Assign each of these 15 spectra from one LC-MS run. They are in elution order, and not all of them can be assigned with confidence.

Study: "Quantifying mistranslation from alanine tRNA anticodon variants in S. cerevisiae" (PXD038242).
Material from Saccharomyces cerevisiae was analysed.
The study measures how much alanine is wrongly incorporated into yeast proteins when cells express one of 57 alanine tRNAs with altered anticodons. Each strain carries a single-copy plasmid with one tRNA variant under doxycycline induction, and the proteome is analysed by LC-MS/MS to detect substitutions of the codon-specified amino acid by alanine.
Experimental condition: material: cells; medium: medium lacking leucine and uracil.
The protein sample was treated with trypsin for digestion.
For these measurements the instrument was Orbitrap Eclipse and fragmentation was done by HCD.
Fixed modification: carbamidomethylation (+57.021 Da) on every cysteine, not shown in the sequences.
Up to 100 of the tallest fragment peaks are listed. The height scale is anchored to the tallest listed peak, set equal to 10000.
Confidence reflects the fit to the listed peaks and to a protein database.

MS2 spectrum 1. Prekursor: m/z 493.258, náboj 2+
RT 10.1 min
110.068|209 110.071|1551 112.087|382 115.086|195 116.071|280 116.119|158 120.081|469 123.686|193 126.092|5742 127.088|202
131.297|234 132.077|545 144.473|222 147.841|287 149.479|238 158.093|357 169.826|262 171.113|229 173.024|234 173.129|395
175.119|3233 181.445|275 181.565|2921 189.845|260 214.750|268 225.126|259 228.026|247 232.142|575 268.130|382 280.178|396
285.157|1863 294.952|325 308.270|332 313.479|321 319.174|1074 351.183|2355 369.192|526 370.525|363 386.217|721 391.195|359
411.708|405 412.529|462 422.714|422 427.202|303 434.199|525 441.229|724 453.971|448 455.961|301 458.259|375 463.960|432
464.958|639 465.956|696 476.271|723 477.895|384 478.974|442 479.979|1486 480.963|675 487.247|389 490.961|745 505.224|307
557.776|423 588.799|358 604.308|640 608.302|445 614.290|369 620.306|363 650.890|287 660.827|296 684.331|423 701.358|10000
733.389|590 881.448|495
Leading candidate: NK(ac)PK(ac)DSGR
Estimated probability: 0.90
Not ruled out: none close
Formula: C40H68N14O15 | Matched intensity: 50% | Order taken from the database: N1-K2
What each peak is:
imm. R-NH3	112.087
imm. K(ac)-NH3	126.092
y1-NH3	158.093
y1	175.119
y2	232.142
b2-NH3	268.130
b2	285.157
y3	319.174
y6++	351.183
y4	434.199
y5	604.308
y6-NH3	684.331
y6	701.358

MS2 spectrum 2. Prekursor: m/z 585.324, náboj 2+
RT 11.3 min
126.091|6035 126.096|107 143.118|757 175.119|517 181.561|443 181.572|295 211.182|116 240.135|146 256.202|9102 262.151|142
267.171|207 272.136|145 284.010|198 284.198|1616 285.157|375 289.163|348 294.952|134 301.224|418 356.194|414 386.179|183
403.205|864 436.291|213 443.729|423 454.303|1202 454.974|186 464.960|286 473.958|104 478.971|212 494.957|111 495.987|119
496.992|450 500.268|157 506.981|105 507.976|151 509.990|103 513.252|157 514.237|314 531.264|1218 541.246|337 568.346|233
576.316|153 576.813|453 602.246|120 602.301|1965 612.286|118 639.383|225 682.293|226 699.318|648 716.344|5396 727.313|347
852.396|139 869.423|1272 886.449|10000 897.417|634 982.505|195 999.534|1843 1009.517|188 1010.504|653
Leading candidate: K(ac)IK(ac)NAQNNR
Estimated probability: 0.90
Not ruled out: none close
Formula: C48H84N18O16 | Matched intensity: 88% | Order taken from the database: none
What each peak is:
imm. K(ac)-NH3	126.091
a1	143.118
y1	175.119
a2	256.202
b2-NH3	267.171
y2-NH3	272.136
b2	284.198
internal-K(ac)N	285.157
y2	289.163
internal-K(ac)NA	356.194
y3-NH3	386.179
y3	403.205
b3-H2O	436.291
y7++	443.729
b3	454.303
y8++	500.268
y4-H2O	513.252
y4-NH3	514.237
y4	531.264
b4	568.346
precursor-H2O++	576.316
precursor-NH3++	576.813
y5	602.301
b5	639.383
y6-NH3	699.318
y6	716.344
y7-NH3	869.423
y7	886.449
y8-NH3	982.505
y8	999.534

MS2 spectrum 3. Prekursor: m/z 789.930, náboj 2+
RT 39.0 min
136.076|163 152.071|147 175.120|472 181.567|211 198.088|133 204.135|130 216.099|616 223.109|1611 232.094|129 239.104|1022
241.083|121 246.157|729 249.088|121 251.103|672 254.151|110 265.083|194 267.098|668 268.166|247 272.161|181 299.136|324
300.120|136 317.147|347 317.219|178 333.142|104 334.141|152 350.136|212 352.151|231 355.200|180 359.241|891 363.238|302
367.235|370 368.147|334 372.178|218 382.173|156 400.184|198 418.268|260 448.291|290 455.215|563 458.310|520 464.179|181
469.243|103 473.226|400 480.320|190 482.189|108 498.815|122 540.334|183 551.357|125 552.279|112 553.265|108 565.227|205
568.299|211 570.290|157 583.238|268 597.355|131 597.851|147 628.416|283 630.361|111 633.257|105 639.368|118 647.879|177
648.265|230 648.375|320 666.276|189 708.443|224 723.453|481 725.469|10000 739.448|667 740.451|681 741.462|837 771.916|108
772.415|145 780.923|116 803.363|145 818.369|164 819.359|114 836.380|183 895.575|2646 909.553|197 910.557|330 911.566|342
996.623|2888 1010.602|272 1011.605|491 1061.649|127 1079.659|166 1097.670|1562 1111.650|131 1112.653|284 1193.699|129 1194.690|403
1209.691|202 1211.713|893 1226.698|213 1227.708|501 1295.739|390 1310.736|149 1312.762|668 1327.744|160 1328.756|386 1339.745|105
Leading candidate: SYTNTTKPK(succ)VIAR
Estimated probability: 0.50
Not ruled out: SYTNTTK(succ)PKVIAR (prob. 0.15)
Localization is not certain.
What each peak is, assuming the first:
imm. Y	136.076
y1	175.120
a2	223.109
y2	246.157
b2	251.103
b3-H2O	334.141
b3	352.151
y3	359.241
y4	458.310
b9-H2O++	552.279
precursor-H2O++	780.923
y7	911.566
y10-H2O	1209.691
y10	1227.708
y11-H2O	1310.736
y11	1328.756

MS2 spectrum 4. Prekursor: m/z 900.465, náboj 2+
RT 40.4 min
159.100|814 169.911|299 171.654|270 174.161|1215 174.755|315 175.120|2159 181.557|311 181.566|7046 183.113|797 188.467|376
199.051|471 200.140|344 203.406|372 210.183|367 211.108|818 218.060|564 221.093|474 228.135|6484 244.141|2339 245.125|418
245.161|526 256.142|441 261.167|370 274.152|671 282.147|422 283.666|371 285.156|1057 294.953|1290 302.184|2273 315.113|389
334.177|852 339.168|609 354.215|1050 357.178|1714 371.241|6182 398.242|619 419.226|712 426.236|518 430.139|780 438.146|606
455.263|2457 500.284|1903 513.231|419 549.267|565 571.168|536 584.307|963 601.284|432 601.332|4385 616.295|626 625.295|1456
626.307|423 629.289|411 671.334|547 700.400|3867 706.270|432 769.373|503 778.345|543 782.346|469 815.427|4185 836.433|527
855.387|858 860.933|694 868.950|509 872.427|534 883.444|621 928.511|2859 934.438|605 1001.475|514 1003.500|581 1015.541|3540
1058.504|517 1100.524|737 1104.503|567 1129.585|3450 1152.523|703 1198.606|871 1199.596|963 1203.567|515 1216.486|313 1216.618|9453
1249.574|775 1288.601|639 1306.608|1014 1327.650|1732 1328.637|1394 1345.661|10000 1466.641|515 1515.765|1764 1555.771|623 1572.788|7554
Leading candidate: GK(ac)GK(ac)ESNSLDVTEPVR
Estimated probability: 0.90
Not ruled out: none close
Formula: C75H126N22O29 | Matched intensity: 66% | Order taken from the database: G1-K2, P14-V15
What each peak is:
y1	175.120
a2	200.140
b2-NH3	211.108
b2	228.135
b3	285.156
internal-GK(ac)E-H2O	339.168
y3-NH3	354.215
internal-GK(ac)E	357.178
y3	371.241
internal-K(ac)GK(ac)	398.242
b4	455.263
y4	500.284
b5	584.307
y5	601.332
b6	671.334
y6	700.400
y7	815.427
b8-NH3	855.387
y8	928.511
y9	1015.541
b10	1100.524
y10	1129.585
y11-H2O	1198.606
b11	1199.596
y11	1216.618
y12-H2O	1327.650
y12-NH3	1328.637
y12	1345.661
y13	1515.765
y14-NH3	1555.771
y14	1572.788

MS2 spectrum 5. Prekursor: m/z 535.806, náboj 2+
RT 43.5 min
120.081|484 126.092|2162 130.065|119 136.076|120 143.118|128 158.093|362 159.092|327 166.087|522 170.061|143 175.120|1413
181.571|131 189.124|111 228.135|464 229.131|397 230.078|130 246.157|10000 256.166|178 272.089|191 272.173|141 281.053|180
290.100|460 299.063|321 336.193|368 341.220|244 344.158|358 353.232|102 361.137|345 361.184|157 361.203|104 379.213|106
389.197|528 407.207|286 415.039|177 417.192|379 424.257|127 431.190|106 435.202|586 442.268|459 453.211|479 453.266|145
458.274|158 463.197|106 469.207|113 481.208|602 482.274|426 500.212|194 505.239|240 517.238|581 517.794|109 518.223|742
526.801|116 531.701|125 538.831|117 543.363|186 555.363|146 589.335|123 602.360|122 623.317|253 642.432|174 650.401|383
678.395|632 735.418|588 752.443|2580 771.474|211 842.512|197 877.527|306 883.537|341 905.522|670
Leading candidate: RPVEPVGK(ac)F
Estimated probability: 0.65
Not ruled out: none close
What each peak is:
imm. F	120.081
imm. K(ac)-NH3	126.092
imm. K(ac)	143.118
y1	166.087
y2	336.193
b3	353.232
b8++	453.266
b4	482.274
precursor-H2O++	526.801
y5	589.335
a6	650.401
b6	678.395
b7	735.418
a8	877.527
b8	905.522

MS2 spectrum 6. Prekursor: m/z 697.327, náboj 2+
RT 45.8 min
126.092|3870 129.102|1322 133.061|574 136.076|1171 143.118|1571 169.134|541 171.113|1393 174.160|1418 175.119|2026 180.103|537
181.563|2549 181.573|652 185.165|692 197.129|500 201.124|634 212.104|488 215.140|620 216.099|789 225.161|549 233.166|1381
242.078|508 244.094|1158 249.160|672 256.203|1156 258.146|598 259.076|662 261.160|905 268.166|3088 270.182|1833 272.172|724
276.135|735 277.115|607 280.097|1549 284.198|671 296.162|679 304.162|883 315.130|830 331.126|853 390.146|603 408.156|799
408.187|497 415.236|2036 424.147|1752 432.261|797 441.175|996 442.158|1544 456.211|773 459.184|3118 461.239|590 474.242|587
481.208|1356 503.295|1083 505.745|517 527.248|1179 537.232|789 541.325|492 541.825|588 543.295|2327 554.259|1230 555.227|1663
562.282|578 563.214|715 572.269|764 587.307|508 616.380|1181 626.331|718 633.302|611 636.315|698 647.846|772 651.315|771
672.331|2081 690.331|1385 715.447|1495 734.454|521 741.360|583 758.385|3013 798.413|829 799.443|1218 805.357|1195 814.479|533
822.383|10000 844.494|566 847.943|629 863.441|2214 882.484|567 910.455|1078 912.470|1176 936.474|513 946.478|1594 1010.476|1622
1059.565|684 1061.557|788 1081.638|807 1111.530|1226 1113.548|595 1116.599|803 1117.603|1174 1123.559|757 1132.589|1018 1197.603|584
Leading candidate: GSDQAIPK(ac)FQM(ox)N
Estimated probability: 0.99
Not ruled out: none close
Formula: C59H92N16O21S | Matched intensity: 36% | Order taken from the database: G1-A5, P7-K8
What each peak is:
imm. K(ac)-NH3	126.092
y1	133.061
imm. K(ac)	143.118
y2-CH4SO	216.099
b3-H2O	242.078
y2	280.097
internal-DQA	315.130
internal-SDQ	331.126
y3-H2O	390.146
y3	408.156
internal-PK(ac)F	415.236
b5-H2O	441.175
b5-NH3	442.158
b5	459.184
internal-PK(ac)FQ	543.295
b6-H2O	554.259
y4	555.227
b6	572.269
b7-H2O	651.315
internal-PK(ac)FQM(ox)	690.331
y6-CH4SO	758.385
y6-NH3	805.357
y6	822.383

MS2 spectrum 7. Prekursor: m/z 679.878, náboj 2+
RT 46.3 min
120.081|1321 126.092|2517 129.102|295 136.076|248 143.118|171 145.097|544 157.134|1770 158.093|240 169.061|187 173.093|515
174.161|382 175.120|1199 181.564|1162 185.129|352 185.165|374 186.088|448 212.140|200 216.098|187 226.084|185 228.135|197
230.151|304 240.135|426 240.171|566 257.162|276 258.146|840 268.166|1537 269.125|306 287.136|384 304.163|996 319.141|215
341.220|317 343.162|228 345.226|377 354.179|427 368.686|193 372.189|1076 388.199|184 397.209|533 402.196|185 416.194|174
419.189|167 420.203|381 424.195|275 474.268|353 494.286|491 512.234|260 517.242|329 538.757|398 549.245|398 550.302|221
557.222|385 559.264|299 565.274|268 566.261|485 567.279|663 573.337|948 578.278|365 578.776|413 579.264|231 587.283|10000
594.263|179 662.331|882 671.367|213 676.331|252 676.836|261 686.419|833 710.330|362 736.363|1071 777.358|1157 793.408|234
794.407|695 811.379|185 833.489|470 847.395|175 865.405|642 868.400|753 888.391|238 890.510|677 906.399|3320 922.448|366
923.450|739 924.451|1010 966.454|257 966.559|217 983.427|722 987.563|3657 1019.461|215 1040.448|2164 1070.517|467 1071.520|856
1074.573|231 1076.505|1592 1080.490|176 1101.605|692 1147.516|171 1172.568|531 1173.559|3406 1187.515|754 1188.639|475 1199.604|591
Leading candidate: K(ac)SNPGFIVEK(ac)R
Estimated probability: 0.90
Not ruled out: none close
Formula: C61H99N17O18 | Matched intensity: 26% | Order taken from the database: none
What each peak is:
imm. F	120.081
imm. K(ac)-NH3	126.092
a1	143.118
y1-NH3	158.093
y1	175.120
a2	230.151
b2-H2O	240.135
b2	258.146
internal-NPG	269.125
y2	345.226
b3-H2O	354.179
b3	372.189
internal-NPGF	416.194
y3	474.268
y8++	494.286
y4	573.337
precursor-NH3++	671.367
y5	686.419
y6	833.489
y7	890.510
y8	987.563
y9	1101.605
y10	1188.639

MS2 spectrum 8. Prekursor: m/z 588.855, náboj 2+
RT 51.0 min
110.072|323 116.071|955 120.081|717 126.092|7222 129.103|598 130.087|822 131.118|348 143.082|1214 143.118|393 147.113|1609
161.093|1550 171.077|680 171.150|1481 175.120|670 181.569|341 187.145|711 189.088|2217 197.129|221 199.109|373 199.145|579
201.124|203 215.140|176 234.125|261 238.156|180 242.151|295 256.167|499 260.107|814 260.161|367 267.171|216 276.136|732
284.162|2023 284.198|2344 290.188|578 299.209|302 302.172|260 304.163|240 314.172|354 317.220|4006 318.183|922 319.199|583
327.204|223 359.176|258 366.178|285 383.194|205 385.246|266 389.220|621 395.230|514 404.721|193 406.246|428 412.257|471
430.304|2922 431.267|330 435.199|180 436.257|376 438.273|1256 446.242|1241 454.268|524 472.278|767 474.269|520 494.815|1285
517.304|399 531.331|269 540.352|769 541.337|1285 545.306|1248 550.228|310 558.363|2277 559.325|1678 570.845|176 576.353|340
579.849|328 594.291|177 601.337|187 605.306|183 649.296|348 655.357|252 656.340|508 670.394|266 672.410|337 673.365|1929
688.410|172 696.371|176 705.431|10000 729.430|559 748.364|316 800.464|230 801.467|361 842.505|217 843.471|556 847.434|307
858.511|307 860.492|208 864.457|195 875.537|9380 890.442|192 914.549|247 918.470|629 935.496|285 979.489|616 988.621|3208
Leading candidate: STIK(ac)FQLK(ac)K
Estimated probability: 0.90
Not ruled out: none close
Formula: C55H93N13O15 | Matched intensity: 74% | Order taken from the database: S1-T2
What each peak is:
imm. F	120.081
imm. K(ac)-NH3	126.092
y1-H2O	129.103
y1-NH3	130.087
imm. K(ac)	143.118
y1	147.113
a2	161.093
b2-H2O	171.077
internal-TI-CO	187.145
b2	189.088
internal-TI-H2O	197.129
internal-TI	215.140
internal-QL	242.151
internal-FQ	276.136
b3-H2O	284.162
internal-IK(ac)	284.198
internal-K(ac)F-CO	290.188
y2-H2O	299.209
b3	302.172
y2	317.220
internal-K(ac)F	318.183
internal-TIK(ac)	385.246
internal-FQL	389.220
internal-QLK(ac)	412.257
y3	430.304
internal-IK(ac)F	431.267
y6++	438.273
internal-K(ac)FQ	446.242
b4-H2O	454.268
b4	472.278
y7++	494.815
y4-H2O	540.352
y4-NH3	541.337
y4	558.363
internal-IK(ac)FQ	559.325
precursor-H2O++	579.849
b5-H2O	601.337
y5-NH3	688.410
y5	705.431
b7-NH3	843.471
y6-NH3	858.511
b7	860.492
y6	875.537
y7	988.621

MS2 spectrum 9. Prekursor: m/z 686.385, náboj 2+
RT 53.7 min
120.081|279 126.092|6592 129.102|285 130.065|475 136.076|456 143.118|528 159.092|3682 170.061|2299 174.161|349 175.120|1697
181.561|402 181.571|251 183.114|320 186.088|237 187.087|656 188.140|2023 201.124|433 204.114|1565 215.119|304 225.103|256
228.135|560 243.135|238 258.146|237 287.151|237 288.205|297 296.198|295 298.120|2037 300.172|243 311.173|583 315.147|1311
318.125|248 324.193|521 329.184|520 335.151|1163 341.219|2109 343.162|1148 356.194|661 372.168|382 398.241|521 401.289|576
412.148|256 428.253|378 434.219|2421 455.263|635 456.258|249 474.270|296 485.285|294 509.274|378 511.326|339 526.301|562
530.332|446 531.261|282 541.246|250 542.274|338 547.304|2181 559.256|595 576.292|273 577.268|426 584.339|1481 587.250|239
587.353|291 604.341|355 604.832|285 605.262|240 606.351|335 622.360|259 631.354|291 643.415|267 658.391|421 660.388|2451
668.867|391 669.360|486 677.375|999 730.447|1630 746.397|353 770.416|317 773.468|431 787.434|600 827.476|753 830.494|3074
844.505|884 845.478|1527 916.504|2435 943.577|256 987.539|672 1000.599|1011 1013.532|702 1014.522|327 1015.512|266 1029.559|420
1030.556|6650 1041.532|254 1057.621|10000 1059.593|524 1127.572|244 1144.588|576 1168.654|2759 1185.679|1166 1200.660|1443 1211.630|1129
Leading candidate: WQGK(ac)K(ac)LIVCR
Estimated probability: 0.90
Not ruled out: none close
Formula: C62H102N18O15S | Matched intensity: 48% | Order taken from the database: none
What each peak is:
imm. K(ac)-NH3	126.092
imm. K(ac)	143.118
imm. W	159.092
y1	175.120
a2	287.151
b2-NH3	298.120
b2	315.147
y2-NH3	318.125
y2	335.151
internal-QGK(ac)	356.194
b3	372.168
internal-GK(ac)K(ac)	398.241
y3	434.219
internal-GK(ac)K(ac)L	511.326
internal-QGK(ac)K(ac)	526.301
b4	542.274
y4	547.304
y5	660.388
precursor-H2O++	677.375
y6	830.494
y7	1000.599
y8	1057.621
y9-NH3	1168.654
y9	1185.679

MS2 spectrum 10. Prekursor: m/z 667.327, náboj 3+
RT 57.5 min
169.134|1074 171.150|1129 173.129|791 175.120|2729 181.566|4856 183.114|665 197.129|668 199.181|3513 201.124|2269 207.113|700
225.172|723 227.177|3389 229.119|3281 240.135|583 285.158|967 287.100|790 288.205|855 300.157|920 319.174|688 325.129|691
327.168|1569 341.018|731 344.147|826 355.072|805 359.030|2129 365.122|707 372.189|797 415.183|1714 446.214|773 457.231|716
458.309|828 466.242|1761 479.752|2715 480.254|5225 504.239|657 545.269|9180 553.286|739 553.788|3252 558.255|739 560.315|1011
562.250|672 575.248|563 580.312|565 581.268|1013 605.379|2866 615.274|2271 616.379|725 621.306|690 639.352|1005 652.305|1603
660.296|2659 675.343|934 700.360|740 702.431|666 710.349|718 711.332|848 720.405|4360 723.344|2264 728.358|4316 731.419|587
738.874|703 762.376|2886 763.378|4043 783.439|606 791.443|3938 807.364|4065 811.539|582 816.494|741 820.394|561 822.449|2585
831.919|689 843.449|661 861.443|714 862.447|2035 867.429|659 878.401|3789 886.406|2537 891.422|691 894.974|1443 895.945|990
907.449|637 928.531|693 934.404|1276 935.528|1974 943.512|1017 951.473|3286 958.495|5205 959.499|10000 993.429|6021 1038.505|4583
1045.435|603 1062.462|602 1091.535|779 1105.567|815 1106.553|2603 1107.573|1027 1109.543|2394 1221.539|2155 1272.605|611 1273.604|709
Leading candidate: K(ac)NSDQLYASCADFK(ac)IR
Estimated probability: 0.90
Not ruled out: none close
Formula: C86H134N24O29S | Matched intensity: 22% | Order taken from the database: K1-N2, D4-Q5
What each peak is:
y1	175.120
b2	285.158
y2	288.205
b3	372.189
b7++	446.214
y3	458.309
y4	605.379
b5	615.274
a6	700.360
b6-H2O	710.349
b6-NH3	711.332
y5	720.405
b6	728.358
y6	791.443
b7	891.422
y7	951.473
y8	1038.505
y9-H2O	1091.535
y9	1109.543
y10	1272.605
y10 isotope	1273.604

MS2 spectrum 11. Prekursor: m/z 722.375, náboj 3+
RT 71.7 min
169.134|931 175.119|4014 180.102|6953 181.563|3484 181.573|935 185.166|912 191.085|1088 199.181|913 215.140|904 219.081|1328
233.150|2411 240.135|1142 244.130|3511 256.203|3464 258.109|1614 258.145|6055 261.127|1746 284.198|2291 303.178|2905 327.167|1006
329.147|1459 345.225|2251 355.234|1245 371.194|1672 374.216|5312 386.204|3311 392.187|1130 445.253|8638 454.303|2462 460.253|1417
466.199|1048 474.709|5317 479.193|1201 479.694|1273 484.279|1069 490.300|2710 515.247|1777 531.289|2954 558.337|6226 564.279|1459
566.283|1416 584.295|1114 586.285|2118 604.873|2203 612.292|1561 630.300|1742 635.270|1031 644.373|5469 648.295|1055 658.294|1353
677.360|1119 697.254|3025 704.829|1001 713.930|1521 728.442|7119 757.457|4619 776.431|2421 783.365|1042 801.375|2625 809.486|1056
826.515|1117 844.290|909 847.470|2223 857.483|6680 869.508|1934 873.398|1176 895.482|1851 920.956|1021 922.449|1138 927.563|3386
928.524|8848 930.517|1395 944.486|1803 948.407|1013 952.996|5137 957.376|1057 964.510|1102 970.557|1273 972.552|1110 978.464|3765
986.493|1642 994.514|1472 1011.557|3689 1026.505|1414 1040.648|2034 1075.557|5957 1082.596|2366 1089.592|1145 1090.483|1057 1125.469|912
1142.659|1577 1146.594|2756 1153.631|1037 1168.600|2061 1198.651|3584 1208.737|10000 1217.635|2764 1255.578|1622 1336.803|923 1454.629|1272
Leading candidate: IM(ox)N(deam)GSGDHQPALK(ac)ILADAVR
Estimated probability: 0.90
Not ruled out: none close
Formula: C92H153N27O31S | Matched intensity: 26% | Order taken from the database: G4-H8, P10-A11, A18-V19
What each peak is:
y1	175.119
internal-ADA	258.109
b2	261.127
y3	345.225
internal-ALK(ac)	355.234
internal-LADA	371.194
y4	460.253
b9++	479.193
b9++ isotope	479.694
y5	531.289
y11++	604.873
y6	644.373
b13++	704.829
y7	757.457
y17++	895.482
y8	927.563
y18-NH3++	944.486
y18++	952.996
b9	957.376
y19-CH4SO++	994.514
y19++	1026.505
y9	1040.648
b11	1125.469
y11	1208.737
y12	1336.803

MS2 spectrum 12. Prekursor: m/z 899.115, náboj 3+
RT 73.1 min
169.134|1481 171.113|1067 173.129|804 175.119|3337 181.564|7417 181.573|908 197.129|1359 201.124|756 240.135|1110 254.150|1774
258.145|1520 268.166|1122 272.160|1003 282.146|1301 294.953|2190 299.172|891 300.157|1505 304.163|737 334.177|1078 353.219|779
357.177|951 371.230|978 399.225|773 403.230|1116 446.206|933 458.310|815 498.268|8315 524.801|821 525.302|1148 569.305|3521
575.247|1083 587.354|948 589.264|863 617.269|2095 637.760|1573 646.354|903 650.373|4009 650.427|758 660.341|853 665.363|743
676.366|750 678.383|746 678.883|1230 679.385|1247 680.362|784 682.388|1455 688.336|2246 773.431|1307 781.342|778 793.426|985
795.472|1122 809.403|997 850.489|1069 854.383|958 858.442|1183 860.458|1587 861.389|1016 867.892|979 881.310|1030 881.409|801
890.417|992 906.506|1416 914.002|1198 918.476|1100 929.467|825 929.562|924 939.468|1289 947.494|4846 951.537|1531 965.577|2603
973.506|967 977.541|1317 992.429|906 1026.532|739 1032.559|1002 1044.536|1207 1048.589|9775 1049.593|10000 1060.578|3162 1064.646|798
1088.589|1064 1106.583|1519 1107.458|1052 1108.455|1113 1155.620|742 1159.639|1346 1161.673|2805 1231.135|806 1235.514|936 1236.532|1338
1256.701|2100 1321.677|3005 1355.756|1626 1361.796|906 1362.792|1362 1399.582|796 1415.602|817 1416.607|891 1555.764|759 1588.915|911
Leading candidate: K(ac)SPDPIEGEQNDSPVLSSWEK(ac)IR
Estimated probability: 0.90
Not ruled out: none close
Formula: C117H183N31O42 | Matched intensity: 15% | Order taken from the database: K1-S2, P3-I6, G8-S13, K21-I22
What each peak is:
y1	175.119
b2-H2O	240.135
b2	258.145
y3	458.310
y4	587.354
b6	680.362
y5	773.431
b7	809.403
y6	860.458
y7	947.494
y8	1060.578
y9	1159.639
y10	1256.701
y13-NH3	1555.764

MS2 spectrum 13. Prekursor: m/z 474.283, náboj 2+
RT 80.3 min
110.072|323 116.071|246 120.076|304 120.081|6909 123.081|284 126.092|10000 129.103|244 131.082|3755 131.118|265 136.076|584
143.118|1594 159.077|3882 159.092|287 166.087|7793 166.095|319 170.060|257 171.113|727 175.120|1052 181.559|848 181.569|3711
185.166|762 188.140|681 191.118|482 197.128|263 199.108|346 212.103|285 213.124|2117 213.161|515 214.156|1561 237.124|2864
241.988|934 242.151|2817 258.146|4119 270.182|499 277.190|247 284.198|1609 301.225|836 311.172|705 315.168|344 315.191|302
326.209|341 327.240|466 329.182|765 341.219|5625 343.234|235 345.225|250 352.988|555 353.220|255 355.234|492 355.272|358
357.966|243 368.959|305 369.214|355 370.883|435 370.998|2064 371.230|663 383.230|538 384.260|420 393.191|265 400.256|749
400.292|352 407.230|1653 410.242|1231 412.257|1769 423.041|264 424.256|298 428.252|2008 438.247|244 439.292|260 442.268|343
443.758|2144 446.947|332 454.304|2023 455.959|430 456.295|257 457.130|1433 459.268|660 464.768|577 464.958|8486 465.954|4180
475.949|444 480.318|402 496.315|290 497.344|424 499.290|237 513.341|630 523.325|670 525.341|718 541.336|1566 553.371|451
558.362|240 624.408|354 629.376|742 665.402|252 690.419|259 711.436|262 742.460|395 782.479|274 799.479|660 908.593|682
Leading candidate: SAVLGLK(ac)AF
Estimated probability: 0.99
Not ruled out: none close
Formula: C45H74N10O12 | Matched intensity: 53% | Order taken from the database: S1-A2
What each peak is:
imm. F	120.081
imm. K(ac)-NH3	126.092
a2	131.082
imm. K(ac)	143.118
b2	159.077
y1	166.087
y2	237.124
b3	258.146
internal-VLG	270.182
internal-AVL	284.198
internal-GLK(ac)	341.219
a4	343.234
b4-H2O	353.220
internal-LK(ac)A	355.234
b4	371.230
b8-NH3++	383.230
a5	400.256
y3	407.230
b5-H2O	410.242
internal-GLK(ac)A	412.257
b5	428.252
internal-LGLK(ac)	454.304
a6	513.341
b6-H2O	523.325
b6	541.336
y6	690.419
b7	711.436
b8	782.479

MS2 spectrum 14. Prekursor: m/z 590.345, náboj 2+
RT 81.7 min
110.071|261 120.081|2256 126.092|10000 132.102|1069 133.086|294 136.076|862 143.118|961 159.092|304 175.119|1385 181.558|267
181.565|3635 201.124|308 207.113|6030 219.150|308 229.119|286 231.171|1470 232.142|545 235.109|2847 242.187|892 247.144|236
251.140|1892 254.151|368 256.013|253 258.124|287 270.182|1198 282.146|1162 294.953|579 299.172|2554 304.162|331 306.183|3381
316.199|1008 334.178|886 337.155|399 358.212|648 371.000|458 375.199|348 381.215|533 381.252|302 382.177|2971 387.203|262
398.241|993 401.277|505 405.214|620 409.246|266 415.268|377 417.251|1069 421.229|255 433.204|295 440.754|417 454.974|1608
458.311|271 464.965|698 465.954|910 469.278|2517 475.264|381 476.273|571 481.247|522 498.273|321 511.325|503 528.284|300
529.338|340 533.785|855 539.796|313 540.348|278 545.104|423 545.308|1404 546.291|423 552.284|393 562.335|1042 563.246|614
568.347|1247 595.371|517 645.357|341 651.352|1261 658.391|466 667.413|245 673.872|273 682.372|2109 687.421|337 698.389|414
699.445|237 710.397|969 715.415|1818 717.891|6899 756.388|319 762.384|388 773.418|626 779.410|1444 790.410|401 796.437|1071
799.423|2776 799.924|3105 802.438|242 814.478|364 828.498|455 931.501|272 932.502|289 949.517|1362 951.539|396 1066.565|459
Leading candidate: SFFVK(ac)QK(ac)VL
Estimated probability: 0.90
Not ruled out: none close
Formula: C58H90N12O14 | Matched intensity: 40% | Order taken from the database: S1-F2
What each peak is:
imm. F	120.081
imm. K(ac)-NH3	126.092
y1	132.102
imm. K(ac)	143.118
a2	207.113
y2	231.171
b2	235.109
b3	382.177
internal-VK(ac)Q	398.241
y3	401.277
internal-FVK(ac)	417.251
internal-K(ac)QK(ac)	469.278
b7++	475.264
b4	481.247
y4-H2O	511.325
y4	529.338
internal-FVK(ac)Q	545.308
internal-VK(ac)QK(ac)	568.347
b5	651.352
y5	699.445
b6-NH3	762.384
b6	779.410
b7-H2O	931.501
b7-H2O isotope	932.502
b7	949.517

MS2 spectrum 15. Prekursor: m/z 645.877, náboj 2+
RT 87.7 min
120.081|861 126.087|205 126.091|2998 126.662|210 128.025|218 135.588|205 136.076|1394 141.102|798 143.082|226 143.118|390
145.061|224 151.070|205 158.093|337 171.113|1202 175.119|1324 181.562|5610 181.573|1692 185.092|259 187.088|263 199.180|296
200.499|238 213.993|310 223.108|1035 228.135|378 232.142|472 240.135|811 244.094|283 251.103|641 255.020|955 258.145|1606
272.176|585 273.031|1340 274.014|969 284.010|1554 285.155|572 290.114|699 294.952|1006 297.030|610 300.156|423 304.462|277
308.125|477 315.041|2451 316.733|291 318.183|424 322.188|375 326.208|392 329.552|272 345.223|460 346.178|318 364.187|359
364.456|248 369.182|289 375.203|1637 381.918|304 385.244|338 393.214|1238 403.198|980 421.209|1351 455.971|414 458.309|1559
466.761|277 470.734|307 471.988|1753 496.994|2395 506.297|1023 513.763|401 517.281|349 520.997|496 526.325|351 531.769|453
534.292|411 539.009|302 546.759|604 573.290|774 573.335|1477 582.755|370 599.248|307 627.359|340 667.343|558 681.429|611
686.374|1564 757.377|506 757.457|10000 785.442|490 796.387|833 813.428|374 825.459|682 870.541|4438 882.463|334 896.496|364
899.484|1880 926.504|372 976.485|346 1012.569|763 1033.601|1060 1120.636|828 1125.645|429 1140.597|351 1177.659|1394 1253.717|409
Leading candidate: LGSYILADLLGR
Estimated probability: 0.99
Not ruled out: none close
Formula: C59H99N15O17 | Matched intensity: 41% | Order taken from the database: L6-A7
What each peak is:
imm. Y	136.076
a2	143.118
y1-NH3	158.093
b2	171.113
y1	175.119
y2	232.142
b3-H2O	240.135
b3	258.145
internal-GSY-H2O	290.114
internal-LAD	300.156
internal-GSY	308.125
y3	345.223
internal-SYI-H2O	346.178
internal-SYI	364.187
a4	393.214
b4-H2O	403.198
b4	421.209
y4	458.309
a5	506.297
b5	534.292
y5	573.335
y7	757.457
y8	870.541
y9	1033.601
y10	1120.636
y11	1177.659